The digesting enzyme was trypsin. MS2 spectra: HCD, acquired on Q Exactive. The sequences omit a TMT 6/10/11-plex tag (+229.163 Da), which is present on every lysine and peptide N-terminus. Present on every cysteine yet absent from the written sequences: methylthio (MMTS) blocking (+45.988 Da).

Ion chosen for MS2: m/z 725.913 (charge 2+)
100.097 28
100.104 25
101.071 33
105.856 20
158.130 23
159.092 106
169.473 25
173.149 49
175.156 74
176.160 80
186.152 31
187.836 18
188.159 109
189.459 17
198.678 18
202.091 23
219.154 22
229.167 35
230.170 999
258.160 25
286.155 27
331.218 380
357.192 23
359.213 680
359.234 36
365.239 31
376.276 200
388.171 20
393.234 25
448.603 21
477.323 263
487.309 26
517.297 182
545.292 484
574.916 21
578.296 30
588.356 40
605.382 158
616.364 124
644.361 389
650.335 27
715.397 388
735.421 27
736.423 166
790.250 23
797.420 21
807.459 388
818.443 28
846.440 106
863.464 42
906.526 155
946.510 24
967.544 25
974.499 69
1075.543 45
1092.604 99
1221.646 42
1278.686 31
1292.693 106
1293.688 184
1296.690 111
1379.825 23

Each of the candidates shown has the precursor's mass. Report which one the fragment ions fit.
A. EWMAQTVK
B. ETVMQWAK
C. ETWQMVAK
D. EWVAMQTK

D, namely EWVAMQTK.

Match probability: 0.99
Ion assignments: imm Q = 101.07, imm W = 159.09, tag ion = 230.17, internal WV-CO = 258.16, internal WV = 286.16, a(1) = 331.22, internal WVA = 357.19, b(1) = 359.21, y(1) = 376.28, y(2) = 477.32, a(2) = 517.30, b(2) = 545.29, y(3)-NH3 = 588.36, y(3) = 605.38, a(3) = 616.36, b(3) = 644.36, b(4) = 715.40, y(4) = 736.42, y(5) = 807.46, a(5) = 818.44, b(5) = 846.44, y(6) = 906.53, b(6) = 974.50, b(7) = 1075.54, y(7) = 1092.60